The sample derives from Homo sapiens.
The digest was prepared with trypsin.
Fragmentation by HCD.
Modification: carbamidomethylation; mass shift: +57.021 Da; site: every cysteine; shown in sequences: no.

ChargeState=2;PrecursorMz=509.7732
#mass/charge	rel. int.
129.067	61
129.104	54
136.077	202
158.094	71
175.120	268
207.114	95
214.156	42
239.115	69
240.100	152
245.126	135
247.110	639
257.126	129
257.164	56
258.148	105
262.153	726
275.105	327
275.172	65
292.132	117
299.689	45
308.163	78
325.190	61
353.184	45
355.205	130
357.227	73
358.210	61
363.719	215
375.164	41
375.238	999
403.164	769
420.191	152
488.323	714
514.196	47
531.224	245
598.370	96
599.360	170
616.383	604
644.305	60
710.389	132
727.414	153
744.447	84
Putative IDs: {"[Gln->pyro-Glu]-QYQQIISR": 0.99}
PTMs: cyclisation to pyroglutamate on the N-terminus
Monoisotopic mass: 1017.5243 Da
Mass error: +7.4 ppm
Intensity explained: 86%
Cleavages seen: 6 of 7
Protein match: RelA-associated inhibitor (PPP1R13L, Q8WUF5)
Organism: Homo sapiens
Measured neutral mass: 1017.532 Da
Fragment annotation:
  136.077 immonium Y
  158.094 y1-NH3
  175.120 y1
  245.126 y2-NH3
  247.110 a2
  257.126 int(QQ)
  262.153 y2
  275.105 b2
  292.132 int(YQ)
  299.689 y5-H2O++
  357.227 y3-H2O
  358.210 y3-NH3
  363.719 y6-H2O++
  375.238 y3
  403.164 b3
  420.191 int(YQQ)
  488.323 y4
  514.196 b4-NH3
  531.224 b4
  598.370 y5-H2O
  599.360 y5-NH3
  616.383 y5
  644.305 b5
  727.414 y6-NH3
  744.447 y6